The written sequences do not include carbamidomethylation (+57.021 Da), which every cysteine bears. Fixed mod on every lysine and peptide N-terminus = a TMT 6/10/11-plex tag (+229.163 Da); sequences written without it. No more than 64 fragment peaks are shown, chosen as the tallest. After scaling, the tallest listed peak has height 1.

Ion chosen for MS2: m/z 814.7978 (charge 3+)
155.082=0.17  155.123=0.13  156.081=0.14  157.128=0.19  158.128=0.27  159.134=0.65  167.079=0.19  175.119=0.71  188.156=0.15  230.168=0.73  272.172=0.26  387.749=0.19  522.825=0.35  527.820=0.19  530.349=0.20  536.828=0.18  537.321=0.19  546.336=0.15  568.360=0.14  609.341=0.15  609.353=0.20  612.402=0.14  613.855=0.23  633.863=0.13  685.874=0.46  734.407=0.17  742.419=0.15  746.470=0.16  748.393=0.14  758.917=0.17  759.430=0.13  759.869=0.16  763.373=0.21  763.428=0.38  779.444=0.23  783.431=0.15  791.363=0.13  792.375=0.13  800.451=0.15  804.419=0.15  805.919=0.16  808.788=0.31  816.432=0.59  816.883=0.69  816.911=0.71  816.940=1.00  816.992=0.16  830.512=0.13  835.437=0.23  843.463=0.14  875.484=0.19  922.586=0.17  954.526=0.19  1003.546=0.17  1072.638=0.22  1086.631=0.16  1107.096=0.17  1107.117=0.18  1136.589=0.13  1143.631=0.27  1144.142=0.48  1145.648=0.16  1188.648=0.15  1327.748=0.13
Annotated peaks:
y1	175.119
y2	272.172
y10²⁺	685.874
y11²⁺	742.419
y13²⁺	835.437
b4	830.512
b6	1072.638
b6²⁺	536.828
b8²⁺	613.855
y3-NH3	612.402
b6-H2O²⁺	527.820
p-H2O³⁺	808.788
cleaved tag	230.168
Call: KGEGELPGLTDEEKPR - fairly high, 90%
Formula: C98[13C]12H183N24[15N]3O34
Monoisotopic mass: 2441.3734 Da
Bonds covered: 7 of 15
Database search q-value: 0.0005
From protein: 40S ribosomal protein S6 (HaLaN_03704, A0A699YF40)

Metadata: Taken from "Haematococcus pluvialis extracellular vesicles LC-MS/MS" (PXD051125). Digestion was done with trypsin.